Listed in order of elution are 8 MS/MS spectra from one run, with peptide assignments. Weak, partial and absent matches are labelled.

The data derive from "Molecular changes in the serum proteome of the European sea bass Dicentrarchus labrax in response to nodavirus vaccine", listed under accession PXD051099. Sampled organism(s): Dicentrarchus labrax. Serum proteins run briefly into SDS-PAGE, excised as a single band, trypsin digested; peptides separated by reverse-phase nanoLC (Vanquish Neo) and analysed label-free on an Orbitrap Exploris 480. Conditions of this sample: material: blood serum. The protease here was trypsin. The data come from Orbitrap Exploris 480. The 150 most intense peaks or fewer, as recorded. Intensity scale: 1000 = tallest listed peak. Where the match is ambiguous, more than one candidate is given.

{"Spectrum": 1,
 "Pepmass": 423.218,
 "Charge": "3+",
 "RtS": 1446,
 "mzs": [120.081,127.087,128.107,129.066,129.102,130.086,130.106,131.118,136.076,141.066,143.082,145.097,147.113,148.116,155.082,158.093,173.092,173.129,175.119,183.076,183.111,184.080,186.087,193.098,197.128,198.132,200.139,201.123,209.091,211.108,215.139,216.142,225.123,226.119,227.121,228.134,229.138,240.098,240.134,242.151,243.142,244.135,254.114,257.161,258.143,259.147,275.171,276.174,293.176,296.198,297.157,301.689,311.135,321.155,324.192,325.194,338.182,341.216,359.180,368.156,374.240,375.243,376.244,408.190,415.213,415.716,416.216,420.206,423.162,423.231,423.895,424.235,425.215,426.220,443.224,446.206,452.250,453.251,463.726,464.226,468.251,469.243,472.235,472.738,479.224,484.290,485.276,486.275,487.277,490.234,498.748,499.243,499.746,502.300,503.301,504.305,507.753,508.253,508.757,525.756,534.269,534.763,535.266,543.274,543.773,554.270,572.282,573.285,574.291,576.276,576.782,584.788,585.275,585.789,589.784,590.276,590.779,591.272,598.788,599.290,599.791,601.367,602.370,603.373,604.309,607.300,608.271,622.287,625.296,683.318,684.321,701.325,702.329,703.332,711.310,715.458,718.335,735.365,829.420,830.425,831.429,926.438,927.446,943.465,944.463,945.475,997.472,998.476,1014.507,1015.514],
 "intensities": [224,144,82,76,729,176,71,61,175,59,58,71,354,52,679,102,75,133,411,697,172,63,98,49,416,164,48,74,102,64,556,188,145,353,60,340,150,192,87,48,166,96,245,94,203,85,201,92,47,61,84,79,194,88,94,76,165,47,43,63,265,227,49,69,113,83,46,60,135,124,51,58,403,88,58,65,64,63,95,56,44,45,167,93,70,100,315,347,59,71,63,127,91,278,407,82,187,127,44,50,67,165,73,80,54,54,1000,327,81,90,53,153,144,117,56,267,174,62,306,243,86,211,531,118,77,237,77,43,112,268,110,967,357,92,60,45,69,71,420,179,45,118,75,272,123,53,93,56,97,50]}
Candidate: VT[Dehydrated]AANKEFSYR [0.85]; or anything else [0.15]
Peak assignments: {"120.081": "imm. F", "136.076": "imm. Y", "158.093": "y1-NH3", "175.119": "y1", "183.111": "b2", "226.119": "internal T[Dehydrated]AA", "227.121": "internal T[Dehydrated]AA isotope", "321.155": "y2-NH3", "338.182": "y2", "408.190": "y3-NH3", "415.213": "y6^2", "415.716": "y6^2 isotope", "416.216": "y6^2 2nd isotope", "425.215": "y3", "426.220": "y3 isotope", "443.224": "internal ANKE", "463.726": "y7-NH3^2", "464.226": "y7-NH3^2 isotope", "472.235": "y7^2", "472.738": "y7^2 isotope", "498.748": "y8-H2O^2", "499.243": "y8-NH3^2", "499.746": "y8-NH3^2 isotope", "507.753": "y8^2", "508.253": "y8^2 isotope", "508.757": "y8^2 2nd isotope", "534.269": "y9-H2O^2", "534.763": "y9-NH3^2", "535.266": "y9-NH3^2 isotope", "543.274": "y9^2", "543.773": "y9^2 isotope", "554.270": "y4-H2O", "572.282": "y4", "573.285": "y4 isotope", "574.291": "y4 2nd isotope", "576.276": "y10-NH3^2", "576.782": "y10-NH3^2 isotope", "584.788": "y10^2", "683.318": "y5-H2O", "684.321": "y5-H2O isotope", "701.325": "y5", "702.329": "y5 isotope", "703.332": "y5 2nd isotope", "829.420": "y6", "830.425": "y6 isotope", "831.429": "y6 2nd isotope", "926.438": "y7-NH3", "927.446": "y7-NH3 isotope", "943.465": "y7", "944.463": "y7 isotope", "945.475": "y7 2nd isotope", "997.472": "y8-NH3", "998.476": "y8-NH3 isotope", "1014.507": "y8", "1015.514": "y8 isotope"}

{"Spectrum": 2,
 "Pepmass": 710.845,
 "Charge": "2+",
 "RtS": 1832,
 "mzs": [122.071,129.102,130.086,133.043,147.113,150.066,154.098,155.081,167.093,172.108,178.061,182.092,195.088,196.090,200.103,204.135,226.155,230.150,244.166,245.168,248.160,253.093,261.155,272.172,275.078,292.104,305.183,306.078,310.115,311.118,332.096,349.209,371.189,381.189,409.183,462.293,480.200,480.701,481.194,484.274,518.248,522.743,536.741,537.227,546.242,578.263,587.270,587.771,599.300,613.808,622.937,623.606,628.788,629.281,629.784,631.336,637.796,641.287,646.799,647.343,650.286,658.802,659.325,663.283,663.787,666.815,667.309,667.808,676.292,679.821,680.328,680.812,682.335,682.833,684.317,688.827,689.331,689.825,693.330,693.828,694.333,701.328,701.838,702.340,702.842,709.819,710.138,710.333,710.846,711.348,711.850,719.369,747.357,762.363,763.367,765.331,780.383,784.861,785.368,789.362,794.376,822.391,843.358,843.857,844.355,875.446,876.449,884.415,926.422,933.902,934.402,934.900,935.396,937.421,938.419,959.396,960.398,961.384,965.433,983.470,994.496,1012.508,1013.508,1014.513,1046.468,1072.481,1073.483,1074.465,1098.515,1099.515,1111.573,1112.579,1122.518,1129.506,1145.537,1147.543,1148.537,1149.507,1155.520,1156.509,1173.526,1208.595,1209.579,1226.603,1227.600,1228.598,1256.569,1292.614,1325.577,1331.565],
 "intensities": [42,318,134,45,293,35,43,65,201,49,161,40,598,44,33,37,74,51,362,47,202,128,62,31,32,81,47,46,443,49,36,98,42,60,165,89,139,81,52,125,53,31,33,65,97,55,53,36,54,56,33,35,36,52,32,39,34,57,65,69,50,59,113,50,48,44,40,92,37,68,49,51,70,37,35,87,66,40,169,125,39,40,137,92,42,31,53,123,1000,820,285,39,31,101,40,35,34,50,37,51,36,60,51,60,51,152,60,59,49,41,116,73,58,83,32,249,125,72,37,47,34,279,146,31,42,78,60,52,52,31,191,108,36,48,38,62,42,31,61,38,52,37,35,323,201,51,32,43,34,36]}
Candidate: GHDVHLYDITTK + a sodium ion in place of a proton (+21.982 Da) (site open) [0.90]
Peak assignments: {"129.102": "y1-H2O", "130.086": "y1-NH3", "147.113": "y1", "167.093": "a2", "195.088": "b2", "196.090": "b2 isotope", "230.150": "y2-H2O", "248.160": "y2", "253.093": "internal HD", "292.104": "b3-H2O", "310.115": "b3", "311.118": "b3 isotope", "349.209": "y3", "381.189": "a4", "409.183": "b4", "462.293": "y4", "480.200": "b8^2", "480.701": "b8^2 isotope", "518.248": "a5", "536.741": "b9^2", "546.242": "b5", "578.263": "b10-H2O^2", "587.270": "b10^2", "587.771": "b10^2 isotope", "599.300": "y5", "613.808": "y10^2", "628.788": "b11-H2O^2", "637.796": "b11^2", "659.325": "b6", "682.335": "y11^2", "682.833": "y11^2 isotope", "701.838": "parent-H2O^2", "702.340": "parent-H2O^2 isotope", "702.842": "parent-H2O^2 2nd isotope", "710.846": "parent^2", "711.348": "parent^2 isotope", "711.850": "parent^2 2nd isotope", "762.363": "y6", "763.367": "y6 isotope", "822.391": "b7", "875.446": "y7", "876.449": "y7 isotope", "959.396": "b8", "960.398": "b8 isotope", "994.496": "y8-H2O", "1012.508": "y8", "1013.508": "y8 isotope", "1014.513": "y8 2nd isotope", "1072.481": "b9", "1073.483": "b9 isotope", "1111.573": "y9", "1112.579": "y9 isotope", "1145.537": "a10", "1155.520": "b10-H2O", "1173.526": "b10", "1208.595": "y10-H2O", "1209.579": "y10-NH3", "1226.603": "y10", "1227.600": "y10 isotope", "1228.598": "y10 2nd isotope", "1256.569": "b11-H2O"}

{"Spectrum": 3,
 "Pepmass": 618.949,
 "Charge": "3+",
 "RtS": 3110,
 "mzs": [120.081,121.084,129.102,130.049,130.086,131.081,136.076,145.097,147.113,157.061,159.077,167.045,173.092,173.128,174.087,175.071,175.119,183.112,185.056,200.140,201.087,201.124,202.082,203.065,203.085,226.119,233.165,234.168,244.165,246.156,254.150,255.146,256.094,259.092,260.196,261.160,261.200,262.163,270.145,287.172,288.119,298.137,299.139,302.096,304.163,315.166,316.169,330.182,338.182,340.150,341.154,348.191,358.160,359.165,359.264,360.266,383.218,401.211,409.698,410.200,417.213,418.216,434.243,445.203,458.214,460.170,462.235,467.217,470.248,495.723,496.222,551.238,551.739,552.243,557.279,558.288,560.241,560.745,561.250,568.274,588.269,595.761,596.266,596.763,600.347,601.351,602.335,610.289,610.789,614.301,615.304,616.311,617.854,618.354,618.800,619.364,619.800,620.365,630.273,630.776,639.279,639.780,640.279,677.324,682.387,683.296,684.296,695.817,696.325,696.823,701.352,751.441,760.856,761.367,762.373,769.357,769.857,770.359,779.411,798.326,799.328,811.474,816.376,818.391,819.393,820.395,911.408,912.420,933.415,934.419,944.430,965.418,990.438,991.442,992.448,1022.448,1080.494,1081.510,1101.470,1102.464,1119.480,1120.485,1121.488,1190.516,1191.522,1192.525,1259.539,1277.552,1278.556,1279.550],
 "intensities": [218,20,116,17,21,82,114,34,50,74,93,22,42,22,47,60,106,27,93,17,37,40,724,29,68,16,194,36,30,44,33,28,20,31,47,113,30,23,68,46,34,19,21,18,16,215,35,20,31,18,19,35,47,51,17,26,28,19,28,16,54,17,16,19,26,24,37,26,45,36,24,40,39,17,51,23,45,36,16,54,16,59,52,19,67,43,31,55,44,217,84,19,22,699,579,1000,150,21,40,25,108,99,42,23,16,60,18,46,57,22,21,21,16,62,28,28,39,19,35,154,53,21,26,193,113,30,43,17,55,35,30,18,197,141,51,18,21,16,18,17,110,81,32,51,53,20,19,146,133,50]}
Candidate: DSAN[Deamidated]KALDQLDDTEYR [0.90]
Peak assignments: {"136.076": "imm. Y", "175.071": "a2", "175.119": "y1", "185.056": "b2-H2O", "203.065": "b2", "256.094": "b3-H2O", "338.182": "y2", "467.217": "y3", "551.238": "y4-NH3", "552.243": "y4-NH3 isotope", "568.274": "y4", "588.269": "b6", "683.296": "y5", "684.296": "y5 isotope", "701.352": "b7", "798.326": "y6", "799.328": "y6 isotope", "816.376": "b8", "818.391": "y14-NH3^2", "911.408": "y7", "944.430": "b9", "1022.448": "y8-NH3"}

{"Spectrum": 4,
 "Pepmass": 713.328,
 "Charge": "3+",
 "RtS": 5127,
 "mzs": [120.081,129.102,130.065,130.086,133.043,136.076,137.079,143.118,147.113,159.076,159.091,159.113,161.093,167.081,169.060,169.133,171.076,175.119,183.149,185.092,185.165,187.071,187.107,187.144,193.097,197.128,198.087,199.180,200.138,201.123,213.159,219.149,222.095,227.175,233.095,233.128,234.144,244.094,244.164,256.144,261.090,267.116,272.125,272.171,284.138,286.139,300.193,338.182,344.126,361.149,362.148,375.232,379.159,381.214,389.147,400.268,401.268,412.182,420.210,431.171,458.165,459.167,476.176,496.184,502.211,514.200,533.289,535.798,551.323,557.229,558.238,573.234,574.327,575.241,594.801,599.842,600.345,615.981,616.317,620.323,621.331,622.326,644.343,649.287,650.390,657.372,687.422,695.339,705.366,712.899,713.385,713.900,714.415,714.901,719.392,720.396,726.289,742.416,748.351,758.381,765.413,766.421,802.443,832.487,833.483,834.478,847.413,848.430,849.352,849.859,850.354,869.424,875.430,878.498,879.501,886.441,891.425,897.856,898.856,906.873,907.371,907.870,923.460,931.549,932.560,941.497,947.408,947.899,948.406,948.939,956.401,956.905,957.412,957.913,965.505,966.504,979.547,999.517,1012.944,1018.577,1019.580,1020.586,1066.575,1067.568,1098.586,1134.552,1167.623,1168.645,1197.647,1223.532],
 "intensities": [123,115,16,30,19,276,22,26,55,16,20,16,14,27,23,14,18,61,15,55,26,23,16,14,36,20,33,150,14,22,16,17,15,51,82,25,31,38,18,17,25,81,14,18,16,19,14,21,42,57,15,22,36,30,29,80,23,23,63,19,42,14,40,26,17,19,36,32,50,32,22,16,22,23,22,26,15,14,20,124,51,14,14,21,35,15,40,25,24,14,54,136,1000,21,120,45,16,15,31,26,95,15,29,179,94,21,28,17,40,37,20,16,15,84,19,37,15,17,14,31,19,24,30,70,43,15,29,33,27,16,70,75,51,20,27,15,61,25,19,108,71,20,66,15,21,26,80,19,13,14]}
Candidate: LIVDAGSDNSYYDLAQSLR + a calcium ion in place of two protons (+37.947 Da) (site open) [0.90]
Peak assignments: {"136.076": "imm. Y", "137.079": "imm. Y isotope", "175.119": "y1", "199.180": "a2", "227.175": "b2", "244.094": "internal DAG", "286.139": "internal VDA", "375.232": "y3", "551.323": "b6-H2O", "574.327": "y5", "687.422": "y6", "802.443": "y7", "849.352": "y15^2", "849.859": "y15^2 isotope", "850.354": "y15^2 2nd isotope", "897.856": "y16-H2O^2", "906.873": "y16^2", "907.371": "y16^2 isotope", "907.870": "y16^2 2nd isotope", "947.408": "y17-H2O^2", "956.401": "y17^2", "956.905": "y17^2 isotope", "957.412": "y17^2 2nd isotope", "957.913": "y17^2 3rd isotope", "965.505": "y8", "966.504": "y8 isotope", "1012.944": "y18^2"}

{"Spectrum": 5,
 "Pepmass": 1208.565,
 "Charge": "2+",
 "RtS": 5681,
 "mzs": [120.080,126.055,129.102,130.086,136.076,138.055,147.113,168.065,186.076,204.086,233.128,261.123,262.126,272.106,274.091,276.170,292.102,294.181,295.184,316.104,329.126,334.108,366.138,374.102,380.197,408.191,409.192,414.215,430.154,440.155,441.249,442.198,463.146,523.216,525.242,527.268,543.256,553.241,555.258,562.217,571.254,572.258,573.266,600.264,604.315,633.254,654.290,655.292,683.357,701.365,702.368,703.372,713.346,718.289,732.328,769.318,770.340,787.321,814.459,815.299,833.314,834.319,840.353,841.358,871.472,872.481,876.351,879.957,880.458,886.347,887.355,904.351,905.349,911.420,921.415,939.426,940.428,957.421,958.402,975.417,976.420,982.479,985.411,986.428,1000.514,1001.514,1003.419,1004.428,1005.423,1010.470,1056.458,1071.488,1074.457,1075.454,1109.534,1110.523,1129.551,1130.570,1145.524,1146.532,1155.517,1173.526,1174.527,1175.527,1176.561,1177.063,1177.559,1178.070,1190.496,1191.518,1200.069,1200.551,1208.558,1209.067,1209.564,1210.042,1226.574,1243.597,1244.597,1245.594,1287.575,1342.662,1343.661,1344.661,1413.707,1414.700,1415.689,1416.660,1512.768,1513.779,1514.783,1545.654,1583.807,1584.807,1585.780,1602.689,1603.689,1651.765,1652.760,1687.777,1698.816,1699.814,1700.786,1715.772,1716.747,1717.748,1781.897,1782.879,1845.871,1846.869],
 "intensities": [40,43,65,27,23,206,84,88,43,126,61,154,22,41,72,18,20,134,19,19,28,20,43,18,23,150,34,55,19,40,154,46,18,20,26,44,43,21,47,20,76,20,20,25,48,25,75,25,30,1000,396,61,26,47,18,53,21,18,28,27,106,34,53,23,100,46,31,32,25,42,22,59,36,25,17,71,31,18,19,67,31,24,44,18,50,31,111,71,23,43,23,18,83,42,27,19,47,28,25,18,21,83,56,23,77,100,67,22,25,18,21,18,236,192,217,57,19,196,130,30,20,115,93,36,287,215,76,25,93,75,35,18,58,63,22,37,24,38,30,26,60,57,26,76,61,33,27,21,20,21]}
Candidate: C[Pyro-carbamidomethyl]KGLEM[Oxidation]DAVAVNEEGIPYFFK [0.75]; or anything else [0.25]
Peak assignments: {"120.080": "imm. F", "129.102": "y1-H2O", "130.086": "y1-NH3", "136.076": "imm. Y", "147.113": "y1", "233.128": "internal PY-CO", "261.123": "internal PY", "262.126": "internal PY isotope", "272.106": "b2", "276.170": "y2-H2O", "294.181": "y2", "295.184": "y2 isotope", "329.126": "b3", "334.108": "internal M[Oxidation]DA", "408.191": "internal PYF", "409.192": "internal PYF isotope", "430.154": "internal NEEG", "441.249": "y3", "463.146": "internal EM[Oxidation]DA", "543.256": "a5", "553.241": "b5-H2O", "555.258": "internal PYFF", "571.254": "b5", "572.258": "b5 isotope", "604.315": "y4", "654.290": "b6-CH4SO", "655.292": "b6-CH4SO isotope", "701.365": "y5", "702.368": "y5 isotope", "703.372": "y5 2nd isotope", "718.289": "b6", "769.318": "b7-CH4SO", "815.299": "b7-H2O", "833.314": "b7", "834.319": "b7 isotope", "840.353": "b8-CH4SO", "841.358": "b8-CH4SO isotope", "871.472": "y7", "872.481": "y7 isotope", "886.347": "b8-H2O", "887.355": "b8-H2O isotope", "904.351": "b8", "905.349": "b8 isotope", "939.426": "b9-CH4SO", "940.428": "b9-CH4SO isotope", "985.411": "b9-H2O", "1000.514": "y8", "1001.514": "y8 isotope", "1003.419": "b9", "1004.428": "b9 isotope", "1005.423": "b9 2nd isotope", "1056.458": "b10-H2O", "1074.457": "b10", "1075.454": "b10 isotope", "1109.534": "b11-CH4SO", "1129.551": "y9", "1145.524": "a11", "1146.532": "a11 isotope", "1155.517": "b11-H2O", "1173.526": "b11", "1174.527": "b11 isotope", "1175.527": "b11 2nd isotope", "1176.561": "parent-CH4SO^2", "1177.063": "parent-CH4SO^2 isotope", "1177.559": "parent-CH4SO^2 2nd isotope", "1178.070": "parent-CH4SO^2 3rd isotope", "1208.558": "parent^2", "1209.067": "parent^2 isotope", "1209.564": "parent^2 2nd isotope", "1226.574": "y10-NH3", "1243.597": "y10", "1244.597": "y10 isotope", "1245.594": "y10 2nd isotope", "1287.575": "b12", "1342.662": "y11", "1343.661": "y11 isotope", "1344.661": "y11 2nd isotope", "1413.707": "y12", "1414.700": "y12 isotope", "1512.768": "y13", "1513.779": "y13 isotope", "1514.783": "y13 2nd isotope", "1545.654": "b14", "1583.807": "y14", "1584.807": "y14 isotope", "1602.689": "b15", "1603.689": "b15 isotope", "1651.765": "b16-CH4SO", "1652.760": "b16-CH4SO isotope", "1698.816": "y15", "1699.814": "y15 isotope", "1715.772": "b16", "1845.871": "y16", "1846.869": "y16 isotope"}

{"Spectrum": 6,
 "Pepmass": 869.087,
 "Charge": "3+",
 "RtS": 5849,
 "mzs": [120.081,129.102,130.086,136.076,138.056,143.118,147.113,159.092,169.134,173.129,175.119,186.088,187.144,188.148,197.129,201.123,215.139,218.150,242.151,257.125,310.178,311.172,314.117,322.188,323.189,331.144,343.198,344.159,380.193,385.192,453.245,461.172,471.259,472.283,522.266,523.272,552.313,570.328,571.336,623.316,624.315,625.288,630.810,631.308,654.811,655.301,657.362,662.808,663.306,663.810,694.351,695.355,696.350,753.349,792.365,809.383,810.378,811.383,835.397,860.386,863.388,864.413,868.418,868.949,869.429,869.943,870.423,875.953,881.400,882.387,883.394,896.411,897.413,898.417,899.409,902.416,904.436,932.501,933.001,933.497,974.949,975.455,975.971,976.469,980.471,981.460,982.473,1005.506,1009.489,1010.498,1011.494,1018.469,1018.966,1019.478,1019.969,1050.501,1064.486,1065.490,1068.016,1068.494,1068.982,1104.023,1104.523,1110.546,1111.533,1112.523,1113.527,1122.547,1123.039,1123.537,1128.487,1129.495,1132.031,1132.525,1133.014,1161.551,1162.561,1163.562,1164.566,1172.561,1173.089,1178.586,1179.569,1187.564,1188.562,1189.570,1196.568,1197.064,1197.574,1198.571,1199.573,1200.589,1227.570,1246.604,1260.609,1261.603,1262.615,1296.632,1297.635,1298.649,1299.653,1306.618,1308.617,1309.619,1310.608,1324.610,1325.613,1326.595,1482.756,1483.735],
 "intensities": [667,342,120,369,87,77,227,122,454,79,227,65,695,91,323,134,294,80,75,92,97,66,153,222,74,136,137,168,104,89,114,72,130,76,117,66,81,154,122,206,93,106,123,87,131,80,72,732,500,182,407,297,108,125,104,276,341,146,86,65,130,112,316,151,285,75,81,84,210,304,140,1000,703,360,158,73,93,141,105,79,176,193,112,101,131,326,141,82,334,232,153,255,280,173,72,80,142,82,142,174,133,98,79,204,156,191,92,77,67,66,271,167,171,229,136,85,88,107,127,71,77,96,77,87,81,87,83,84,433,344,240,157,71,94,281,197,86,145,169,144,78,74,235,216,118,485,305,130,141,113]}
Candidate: TLQGAVSPMTDSVVSTISDATAEFR and a sodium ion in place of a proton (+21.982 Da), position not fixed by the fragments [0.90]
Peak assignments: {"120.081": "imm. F", "173.129": "internal IS-CO", "175.119": "y1", "186.088": "internal QG", "187.144": "a2", "188.148": "a2 isotope", "197.129": "b2-H2O", "201.123": "internal IS", "215.139": "b2", "242.151": "internal LQ", "257.125": "internal QGA", "322.188": "y2", "323.189": "y2 isotope", "343.198": "b3", "453.245": "b5-H2O", "471.259": "b5", "522.266": "y4", "523.272": "y4 isotope", "552.313": "b6-H2O", "570.328": "b6", "623.316": "y5", "624.315": "y5 isotope", "657.362": "b7", "694.351": "y6", "695.355": "y6 isotope", "792.365": "y7-NH3", "809.383": "y7", "810.378": "y15^2", "896.411": "y8", "897.413": "y8 isotope", "898.417": "y8 2nd isotope", "974.949": "y18^2", "975.455": "y18^2 isotope", "1009.489": "y9", "1010.498": "y9 isotope", "1011.494": "y9 2nd isotope", "1018.469": "y19^2", "1018.966": "y19^2 isotope", "1068.016": "y20^2", "1110.546": "y10", "1132.031": "y22^2", "1132.525": "y22^2 isotope", "1179.569": "y11-H2O", "1187.564": "y23-NH3^2", "1197.574": "y11", "1198.571": "y11 isotope", "1199.573": "y11 2nd isotope", "1296.632": "y12", "1297.635": "y12 isotope", "1298.649": "y12 2nd isotope", "1299.653": "y12 3rd isotope", "1482.756": "y14"}

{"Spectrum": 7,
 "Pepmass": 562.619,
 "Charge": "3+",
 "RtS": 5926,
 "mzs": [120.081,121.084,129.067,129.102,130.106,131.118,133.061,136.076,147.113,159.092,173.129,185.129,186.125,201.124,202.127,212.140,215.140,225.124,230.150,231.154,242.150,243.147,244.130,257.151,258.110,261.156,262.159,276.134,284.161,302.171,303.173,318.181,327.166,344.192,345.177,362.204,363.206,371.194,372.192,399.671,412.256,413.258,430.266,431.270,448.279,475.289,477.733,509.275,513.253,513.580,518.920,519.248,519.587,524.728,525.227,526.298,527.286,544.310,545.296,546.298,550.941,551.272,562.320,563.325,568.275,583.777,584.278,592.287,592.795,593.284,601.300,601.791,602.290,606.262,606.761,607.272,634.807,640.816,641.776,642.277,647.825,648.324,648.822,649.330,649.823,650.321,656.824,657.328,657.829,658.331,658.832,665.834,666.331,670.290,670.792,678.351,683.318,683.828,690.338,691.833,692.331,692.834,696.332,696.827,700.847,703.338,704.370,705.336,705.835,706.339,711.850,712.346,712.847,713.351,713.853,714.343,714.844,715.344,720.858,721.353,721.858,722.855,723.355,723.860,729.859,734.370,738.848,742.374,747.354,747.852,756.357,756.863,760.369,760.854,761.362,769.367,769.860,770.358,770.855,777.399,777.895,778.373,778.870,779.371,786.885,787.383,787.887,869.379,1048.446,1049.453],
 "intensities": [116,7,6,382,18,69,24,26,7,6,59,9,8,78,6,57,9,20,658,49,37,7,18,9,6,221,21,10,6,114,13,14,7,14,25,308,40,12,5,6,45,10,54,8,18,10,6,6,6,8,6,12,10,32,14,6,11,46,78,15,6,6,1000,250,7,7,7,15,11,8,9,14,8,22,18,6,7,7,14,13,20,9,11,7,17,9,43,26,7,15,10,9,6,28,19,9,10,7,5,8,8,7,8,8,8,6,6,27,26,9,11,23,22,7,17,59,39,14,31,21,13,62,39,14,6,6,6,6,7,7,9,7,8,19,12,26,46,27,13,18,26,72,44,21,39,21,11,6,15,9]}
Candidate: LQEIFEAIAASITKN, carrying a calcium ion in place of two protons (+37.947 Da) at an undetermined site [0.90]
Peak assignments: {"120.081": "imm. F", "121.084": "imm. F isotope", "133.061": "y1", "225.124": "b2-NH3", "242.150": "b2", "243.147": "y2-H2O", "244.130": "y2-NH3", "261.156": "y2", "262.159": "y2 isotope", "284.161": "internal SIT-H2O", "302.171": "internal SIT", "303.173": "internal SIT isotope", "344.192": "y3-H2O", "345.177": "y3-NH3", "362.204": "y3", "363.206": "y3 isotope", "371.194": "b3", "430.266": "internal SITK", "431.270": "internal SITK isotope", "475.289": "y4", "519.248": "y10-H2O^2", "544.310": "y5-H2O", "545.296": "y5-NH3", "546.298": "y5-NH3 isotope", "601.791": "y11^2", "602.290": "y11^2 isotope", "649.823": "y12-NH3^2", "650.321": "y12-NH3^2 isotope", "714.343": "y13-NH3^2", "714.844": "y13-NH3^2 isotope", "715.344": "y13-NH3^2 2nd isotope", "722.855": "y13^2", "723.355": "y13^2 isotope", "723.860": "y13^2 2nd isotope", "777.399": "b14^2", "777.895": "b14^2 isotope", "778.373": "y14-NH3^2", "778.870": "y14-NH3^2 isotope", "779.371": "y14-NH3^2 2nd isotope", "786.885": "y14^2", "787.383": "y14^2 isotope", "787.887": "y14^2 2nd isotope", "869.379": "b7"}

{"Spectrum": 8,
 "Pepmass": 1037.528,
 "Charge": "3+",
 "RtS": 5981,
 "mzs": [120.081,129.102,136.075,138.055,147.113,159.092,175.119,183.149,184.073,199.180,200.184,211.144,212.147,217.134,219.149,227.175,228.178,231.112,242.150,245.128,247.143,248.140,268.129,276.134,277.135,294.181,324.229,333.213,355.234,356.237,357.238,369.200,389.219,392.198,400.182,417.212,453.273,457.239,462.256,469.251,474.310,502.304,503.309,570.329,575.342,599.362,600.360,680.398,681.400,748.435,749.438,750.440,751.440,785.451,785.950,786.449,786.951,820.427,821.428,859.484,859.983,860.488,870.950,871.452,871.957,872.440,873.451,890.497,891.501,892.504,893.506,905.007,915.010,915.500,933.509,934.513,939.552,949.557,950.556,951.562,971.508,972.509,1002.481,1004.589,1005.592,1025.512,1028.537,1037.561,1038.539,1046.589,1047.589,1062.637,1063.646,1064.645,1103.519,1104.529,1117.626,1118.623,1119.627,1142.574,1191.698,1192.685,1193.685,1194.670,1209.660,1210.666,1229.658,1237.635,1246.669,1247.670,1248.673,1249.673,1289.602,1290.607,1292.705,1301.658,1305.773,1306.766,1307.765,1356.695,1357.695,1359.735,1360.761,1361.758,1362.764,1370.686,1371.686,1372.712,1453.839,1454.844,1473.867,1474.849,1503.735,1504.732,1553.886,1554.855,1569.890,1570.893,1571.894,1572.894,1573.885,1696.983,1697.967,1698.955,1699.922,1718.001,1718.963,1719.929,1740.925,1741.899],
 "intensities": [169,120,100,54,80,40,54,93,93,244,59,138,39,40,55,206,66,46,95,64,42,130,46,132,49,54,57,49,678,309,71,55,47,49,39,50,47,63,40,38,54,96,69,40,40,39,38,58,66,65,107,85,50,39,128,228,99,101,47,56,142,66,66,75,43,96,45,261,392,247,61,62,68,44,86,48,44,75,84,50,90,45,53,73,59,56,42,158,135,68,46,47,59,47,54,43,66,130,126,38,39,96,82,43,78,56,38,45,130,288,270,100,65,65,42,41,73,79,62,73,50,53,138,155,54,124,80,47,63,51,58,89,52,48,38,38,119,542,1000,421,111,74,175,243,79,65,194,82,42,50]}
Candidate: TN[Deamidated]GKIDELVGNLDPSTVM[Oxidation]YLISYIYFK [0.85]; or anything else [0.15]
Peak assignments: {"120.081": "imm. F", "129.102": "y1-H2O", "136.075": "imm. Y", "147.113": "y1", "294.181": "y2", "457.239": "y3", "570.329": "y4", "820.427": "y6", "821.428": "y6 isotope", "870.950": "y14^2", "871.452": "y14^2 isotope", "871.957": "y14^2 2nd isotope", "872.440": "b8", "873.451": "b8 isotope", "915.500": "y7-H2O", "933.509": "y7", "934.513": "y7 isotope", "971.508": "b9", "972.509": "b9 isotope", "1028.537": "b10", "1046.589": "y8", "1047.589": "y8 isotope", "1142.574": "b11", "1209.660": "y9", "1210.666": "y9 isotope", "1237.635": "b12-H2O", "1292.705": "y10-CH4SO", "1356.695": "y10", "1357.695": "y10 isotope", "1370.686": "b13", "1371.686": "b13 isotope", "1740.925": "y14"}